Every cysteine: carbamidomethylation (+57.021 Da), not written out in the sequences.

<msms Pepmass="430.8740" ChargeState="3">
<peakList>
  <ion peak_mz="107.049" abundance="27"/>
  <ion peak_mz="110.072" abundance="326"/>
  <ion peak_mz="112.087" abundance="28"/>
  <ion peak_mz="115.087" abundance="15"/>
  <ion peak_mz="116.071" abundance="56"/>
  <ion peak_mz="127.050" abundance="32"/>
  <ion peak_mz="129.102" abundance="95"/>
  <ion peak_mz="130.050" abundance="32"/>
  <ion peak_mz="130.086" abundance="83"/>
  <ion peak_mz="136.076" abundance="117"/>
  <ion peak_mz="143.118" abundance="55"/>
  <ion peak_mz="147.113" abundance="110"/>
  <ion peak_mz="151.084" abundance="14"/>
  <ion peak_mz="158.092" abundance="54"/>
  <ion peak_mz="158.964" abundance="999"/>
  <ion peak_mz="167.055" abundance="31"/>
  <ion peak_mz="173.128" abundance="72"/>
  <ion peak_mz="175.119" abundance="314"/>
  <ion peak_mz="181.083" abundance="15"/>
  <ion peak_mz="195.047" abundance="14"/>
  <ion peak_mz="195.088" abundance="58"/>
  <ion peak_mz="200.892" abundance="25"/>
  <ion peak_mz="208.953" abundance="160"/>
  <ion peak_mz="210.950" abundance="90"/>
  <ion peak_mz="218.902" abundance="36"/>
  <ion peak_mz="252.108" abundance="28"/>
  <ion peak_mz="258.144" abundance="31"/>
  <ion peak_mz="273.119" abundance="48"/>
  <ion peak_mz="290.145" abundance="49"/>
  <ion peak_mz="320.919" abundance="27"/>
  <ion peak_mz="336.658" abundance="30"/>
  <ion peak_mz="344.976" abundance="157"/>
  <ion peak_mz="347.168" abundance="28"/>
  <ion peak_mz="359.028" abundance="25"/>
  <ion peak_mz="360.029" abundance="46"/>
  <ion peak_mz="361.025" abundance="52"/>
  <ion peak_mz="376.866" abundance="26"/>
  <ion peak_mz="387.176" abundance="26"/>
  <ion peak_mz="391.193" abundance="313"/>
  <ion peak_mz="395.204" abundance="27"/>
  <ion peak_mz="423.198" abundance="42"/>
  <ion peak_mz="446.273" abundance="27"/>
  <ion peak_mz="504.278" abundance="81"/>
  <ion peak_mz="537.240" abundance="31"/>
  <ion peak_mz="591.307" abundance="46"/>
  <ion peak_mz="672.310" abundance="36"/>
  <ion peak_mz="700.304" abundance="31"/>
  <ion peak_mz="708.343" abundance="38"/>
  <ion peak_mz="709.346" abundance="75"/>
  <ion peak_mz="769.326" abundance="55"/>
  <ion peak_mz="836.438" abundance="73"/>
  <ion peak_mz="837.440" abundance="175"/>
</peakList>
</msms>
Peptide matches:
1. DGIHGGYSITDR, secure
Modifications: none; Chemical formula: C54H83N17O20; Calculated mass: 1289.6000 Da; Share of listed intensity explained: 37%; Cleavages seen: 7 of 11; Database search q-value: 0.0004; Measured neutral mass: 1289.600 Da; Residues the ladder does not order: D1-H4
Ions assigned: Imm-H = 110.072, y_1+ = 175.119, y_3+ = 391.193, Imm-Y = 136.076, y_4+ = 504.278, b_8-H2O+ = 769.326, y_1-NH3+ = 158.092, y_2+ = 290.145, y_2-NH3+ = 273.119, y_5+ = 591.307, b_4+ = 423.198, a_7+ = 672.310, a_3+ = 258.144, b_7+ = 700.304, b_6+ = 537.240, Imm-R-NH3 = 112.087, int(HGG) = 252.108, a_4+ = 395.204

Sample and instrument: Sample origin: Rattus norvegicus. Recorded for this sample: method: nanoLC-MS/MS, data-dependent acquisition, label-free. Enzyme used for proteolysis: trypsin.